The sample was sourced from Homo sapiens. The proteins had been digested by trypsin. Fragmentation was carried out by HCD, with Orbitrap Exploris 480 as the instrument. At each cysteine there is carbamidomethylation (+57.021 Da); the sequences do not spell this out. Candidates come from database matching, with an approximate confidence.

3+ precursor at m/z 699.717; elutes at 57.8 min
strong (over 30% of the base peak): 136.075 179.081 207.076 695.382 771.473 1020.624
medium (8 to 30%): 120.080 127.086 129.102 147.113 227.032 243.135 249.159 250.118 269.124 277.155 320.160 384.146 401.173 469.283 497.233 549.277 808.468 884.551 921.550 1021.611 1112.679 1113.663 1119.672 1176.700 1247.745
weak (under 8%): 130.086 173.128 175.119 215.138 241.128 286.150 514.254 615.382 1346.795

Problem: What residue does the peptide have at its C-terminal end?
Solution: K, lysine.

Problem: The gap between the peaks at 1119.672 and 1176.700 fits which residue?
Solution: Measured gap 57.028 versus residue mass 57.021: a match to glycine (G).

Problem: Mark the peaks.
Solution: {"y1 +K": 147.113, "y4 +GHK": 469.283, "y6 +PE": 695.382, "y7 +L": 808.468, "y8 +L": 921.550, "y9 +V": 1020.624, "y10 +V": 1119.672, "y11 +G": 1176.700, "y12 +A": 1247.745, "y13 +V": 1346.795, "b1 +[Carbamyl]-Y": 207.076, "b2 +L": 320.160, "y1-H2O": 129.102, "y1-NH3": 130.086, "y12-H2O++": 615.382, "a1": 179.081, "int LE-CO": 215.138, "int LE": 243.135, "int PEGHK": 549.277, "Imm-Y": 136.075}

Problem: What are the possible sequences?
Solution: [Carbamyl]-YLEGTGSVAGVVLLPEGHKK
Chance of being right: 85%